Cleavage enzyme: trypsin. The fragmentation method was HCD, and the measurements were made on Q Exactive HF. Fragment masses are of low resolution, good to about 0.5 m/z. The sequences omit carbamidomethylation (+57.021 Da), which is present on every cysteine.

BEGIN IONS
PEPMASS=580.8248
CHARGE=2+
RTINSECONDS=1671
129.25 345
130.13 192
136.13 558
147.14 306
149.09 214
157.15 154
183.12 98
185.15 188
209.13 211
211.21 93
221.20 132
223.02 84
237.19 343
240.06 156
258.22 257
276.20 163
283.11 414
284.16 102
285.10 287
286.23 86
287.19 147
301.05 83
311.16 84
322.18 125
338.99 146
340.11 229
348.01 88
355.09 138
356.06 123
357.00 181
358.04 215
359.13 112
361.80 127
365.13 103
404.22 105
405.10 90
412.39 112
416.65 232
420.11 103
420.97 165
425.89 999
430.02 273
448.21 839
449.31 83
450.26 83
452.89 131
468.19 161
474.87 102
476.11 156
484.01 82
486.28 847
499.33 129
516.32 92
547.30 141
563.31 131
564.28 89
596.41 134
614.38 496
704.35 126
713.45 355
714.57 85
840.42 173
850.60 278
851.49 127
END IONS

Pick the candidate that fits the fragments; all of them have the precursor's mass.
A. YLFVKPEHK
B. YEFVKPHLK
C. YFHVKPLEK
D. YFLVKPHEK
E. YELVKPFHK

YFHVKPLEK, option C. b and y ions matched: 3 for A, 2 for B, 12 for C, 6 for D and 3 for E.

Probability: 99%
What each peak is:
425.89  y7++
486.28  y4
448.21  b3
614.38  y5
283.11  a2
713.45  y6
147.14  y1
850.60  y7
276.20  y2
547.30  b4
596.41  y5-H2O
851.49  y7 iso1
714.57  y6 iso1
311.16  b2
449.31  b3 iso1